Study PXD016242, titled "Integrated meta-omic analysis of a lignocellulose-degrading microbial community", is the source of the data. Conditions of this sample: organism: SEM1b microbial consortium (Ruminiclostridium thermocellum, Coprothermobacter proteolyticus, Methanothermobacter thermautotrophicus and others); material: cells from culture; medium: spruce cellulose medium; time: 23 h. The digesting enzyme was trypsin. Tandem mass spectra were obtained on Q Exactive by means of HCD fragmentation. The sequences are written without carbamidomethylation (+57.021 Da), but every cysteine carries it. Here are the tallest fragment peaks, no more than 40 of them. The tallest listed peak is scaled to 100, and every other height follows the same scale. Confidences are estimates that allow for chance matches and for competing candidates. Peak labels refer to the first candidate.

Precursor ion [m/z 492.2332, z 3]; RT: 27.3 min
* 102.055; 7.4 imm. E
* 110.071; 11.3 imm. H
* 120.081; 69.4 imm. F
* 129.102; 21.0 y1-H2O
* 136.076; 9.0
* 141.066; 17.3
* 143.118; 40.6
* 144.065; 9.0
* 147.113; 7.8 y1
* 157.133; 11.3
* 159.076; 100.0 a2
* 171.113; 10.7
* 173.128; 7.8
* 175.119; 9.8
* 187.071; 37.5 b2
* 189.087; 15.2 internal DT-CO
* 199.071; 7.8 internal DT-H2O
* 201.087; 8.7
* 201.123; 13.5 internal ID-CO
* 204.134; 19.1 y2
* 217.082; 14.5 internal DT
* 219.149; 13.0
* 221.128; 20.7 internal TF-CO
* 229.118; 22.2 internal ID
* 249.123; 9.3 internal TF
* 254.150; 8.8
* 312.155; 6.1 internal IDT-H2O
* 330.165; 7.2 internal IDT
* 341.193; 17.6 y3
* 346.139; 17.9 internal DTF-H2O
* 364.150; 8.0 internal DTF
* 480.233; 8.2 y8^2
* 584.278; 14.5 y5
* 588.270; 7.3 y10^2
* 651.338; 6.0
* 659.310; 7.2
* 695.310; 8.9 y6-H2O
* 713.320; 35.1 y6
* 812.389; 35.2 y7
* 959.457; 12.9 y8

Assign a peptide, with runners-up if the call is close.
1. DAIDTFVENEHGK 99%

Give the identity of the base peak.
The ion at m/z 159.076 is a2, corresponding to the first 2 residues (DA), charge 1+, minus CO.

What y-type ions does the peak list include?
y1, y2, y3, y5, y6, y7, y8 and y10.